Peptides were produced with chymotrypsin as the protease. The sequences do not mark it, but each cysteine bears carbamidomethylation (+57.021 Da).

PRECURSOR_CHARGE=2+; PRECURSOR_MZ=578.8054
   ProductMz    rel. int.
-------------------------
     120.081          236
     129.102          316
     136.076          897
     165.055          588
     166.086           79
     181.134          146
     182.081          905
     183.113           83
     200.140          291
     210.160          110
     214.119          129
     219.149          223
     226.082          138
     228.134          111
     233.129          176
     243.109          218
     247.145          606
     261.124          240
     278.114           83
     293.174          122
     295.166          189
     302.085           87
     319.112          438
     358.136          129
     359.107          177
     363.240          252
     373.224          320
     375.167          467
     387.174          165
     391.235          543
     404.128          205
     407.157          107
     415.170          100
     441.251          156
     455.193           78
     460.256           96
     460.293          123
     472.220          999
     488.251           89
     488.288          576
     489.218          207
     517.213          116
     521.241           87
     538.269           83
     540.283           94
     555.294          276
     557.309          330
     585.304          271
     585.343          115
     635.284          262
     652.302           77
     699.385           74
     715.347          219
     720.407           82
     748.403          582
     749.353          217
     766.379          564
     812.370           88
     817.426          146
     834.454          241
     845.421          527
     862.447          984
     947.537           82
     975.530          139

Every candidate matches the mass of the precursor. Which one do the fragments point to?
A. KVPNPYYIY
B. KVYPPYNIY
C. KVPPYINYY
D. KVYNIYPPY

KVYPPYNIY, labeled B. Count of matched b and y ions: 5 for A, 10 for B, 4 for C and 4 for D.

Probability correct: 99%
Marked peaks:
182.08  y1
295.17  y2
766.38  y6
391.24  b3
488.29  b4
585.34  b5
293.17  b5^2
748.40  b6
862.45  b7
975.53  b8
652.30  y5-17
749.35  y6-17
210.16  b2-18
373.22  b3-18
845.42  b7-17
363.24  a3
460.29  a4
720.41  a6
834.45  a7
947.54  a8
200.14  internal NI-28
228.13  internal NI
233.13  internal YP-28
261.12  internal YP
278.11  internal YN
375.17  internal PYN
472.22  internal PPYN
488.25  internal PYNI
521.24  internal YPPY
585.30  internal PPYNI
136.08  imm Y